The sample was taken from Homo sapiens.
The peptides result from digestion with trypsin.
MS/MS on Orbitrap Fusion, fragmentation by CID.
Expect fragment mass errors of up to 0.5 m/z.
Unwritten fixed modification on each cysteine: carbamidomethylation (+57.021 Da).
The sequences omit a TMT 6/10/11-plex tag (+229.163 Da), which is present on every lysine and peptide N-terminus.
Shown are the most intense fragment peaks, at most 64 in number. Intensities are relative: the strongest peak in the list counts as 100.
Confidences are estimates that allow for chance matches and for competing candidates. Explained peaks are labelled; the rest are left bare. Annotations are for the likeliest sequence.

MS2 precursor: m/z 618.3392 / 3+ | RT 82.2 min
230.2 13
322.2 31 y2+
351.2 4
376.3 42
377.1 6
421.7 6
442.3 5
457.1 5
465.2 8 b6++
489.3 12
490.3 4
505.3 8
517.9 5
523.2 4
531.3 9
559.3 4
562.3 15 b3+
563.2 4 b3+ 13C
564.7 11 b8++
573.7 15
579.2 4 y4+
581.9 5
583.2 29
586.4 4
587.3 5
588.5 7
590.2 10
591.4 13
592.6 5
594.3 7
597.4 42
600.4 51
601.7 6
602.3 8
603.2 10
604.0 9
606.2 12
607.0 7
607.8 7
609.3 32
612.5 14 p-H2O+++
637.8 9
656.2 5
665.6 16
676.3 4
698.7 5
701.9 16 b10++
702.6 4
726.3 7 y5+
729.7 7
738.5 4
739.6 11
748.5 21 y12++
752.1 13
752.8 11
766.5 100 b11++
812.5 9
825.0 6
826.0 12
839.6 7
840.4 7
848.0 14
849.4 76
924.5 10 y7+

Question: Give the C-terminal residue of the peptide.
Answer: Arginine (R)

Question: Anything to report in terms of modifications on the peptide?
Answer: No, there is none to report.

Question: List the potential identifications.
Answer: QGFPNRVVFQEFR
Assignment confidence: confident

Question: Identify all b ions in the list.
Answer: b3, b6, b8, b10 and b11.

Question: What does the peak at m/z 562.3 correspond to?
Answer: The ion observed at m/z 562.3 is b3+. It represents the first 3 residues (QGF), charge 1+.

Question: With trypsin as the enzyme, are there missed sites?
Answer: Missed cleavage count: 1; located after R6.

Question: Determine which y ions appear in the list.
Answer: y2, y4, y5, y7 and y12.